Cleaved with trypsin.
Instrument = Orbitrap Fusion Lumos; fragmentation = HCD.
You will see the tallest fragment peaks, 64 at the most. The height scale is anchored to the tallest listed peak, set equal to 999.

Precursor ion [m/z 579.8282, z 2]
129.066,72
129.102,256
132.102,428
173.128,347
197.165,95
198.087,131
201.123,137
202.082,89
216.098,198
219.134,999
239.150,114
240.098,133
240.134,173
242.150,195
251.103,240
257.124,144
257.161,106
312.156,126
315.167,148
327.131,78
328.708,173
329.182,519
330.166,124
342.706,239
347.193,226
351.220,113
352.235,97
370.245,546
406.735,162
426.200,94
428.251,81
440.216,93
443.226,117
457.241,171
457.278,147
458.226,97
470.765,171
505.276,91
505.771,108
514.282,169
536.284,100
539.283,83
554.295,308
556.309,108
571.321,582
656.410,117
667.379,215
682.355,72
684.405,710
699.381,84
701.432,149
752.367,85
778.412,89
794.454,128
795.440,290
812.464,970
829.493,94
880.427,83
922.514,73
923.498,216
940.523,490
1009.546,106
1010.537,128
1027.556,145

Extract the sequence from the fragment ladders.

Precursor m/z 579.8282 at 2+ works out to 1157.642 Da neutral mass.

y ions in order from the C-terminus, measured from water plus a proton (19.018):
y1 132.102: +113.084 = L/I
y2 219.134: +87.032 = S
y3 347.193: +128.059 = Q
Last y ion to MH+: 811.46 = a gap, left open

b ions: N-terminus first, starting mass one proton (1.007):
b2 257.161: +256.154 = a gap that could be K + Q
b3 370.245: +113.084 = L/I
b4 457.278: +87.033 = S
b5 571.321: +114.043 = N
b6 684.405: +113.084 = L/I
b7 812.464: +128.059 = Q
b8 940.523: +128.059 = Q
b9 1027.556: +87.033 = S
The last b ion falls 113.08 short of MH+ minus water, which corresponds to L/I

Result: <gap 256.154>LSNLQQSL, incomplete where a mass is shown. Mass does not tell L from I, so L stands for either.

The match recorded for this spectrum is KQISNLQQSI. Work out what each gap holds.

KQ accounts for the 256.154 gap (calc. 256.154).
The peptide's calculated mass is 1157.640 Da.

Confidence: 99%
Matched peaks:
mz,ion
132.102,y1
198.087,internal-QS-H2O
201.123,y2-H2O
202.082,internal-SN
216.098,internal-QS
219.134,y2
239.150,b2-H2O
240.134,b2-NH3
242.150,internal-QI
257.124,internal-QQ
257.161,b2
315.167,internal-ISN
329.182,y3-H2O
330.166,y3-NH3
342.706,b6 2+
347.193,y3
352.235,b3-H2O
370.245,b3
406.735,b7 2+
428.251,internal-ISNL
443.226,internal-QISN
457.241,y4-H2O
457.278,b4
458.226,y4-NH3
470.765,b8 2+
505.276,b9-H2O 2+
505.771,b9-NH3 2+
514.282,b9 2+
554.295,b5-NH3
571.321,b5
656.410,a6
667.379,b6-NH3
684.405,b6
794.454,b7-H2O
795.440,b7-NH3
812.464,b7
922.514,b8-H2O
923.498,b8-NH3
940.523,b8
1009.546,b9-H2O
1010.537,b9-NH3
1027.556,b9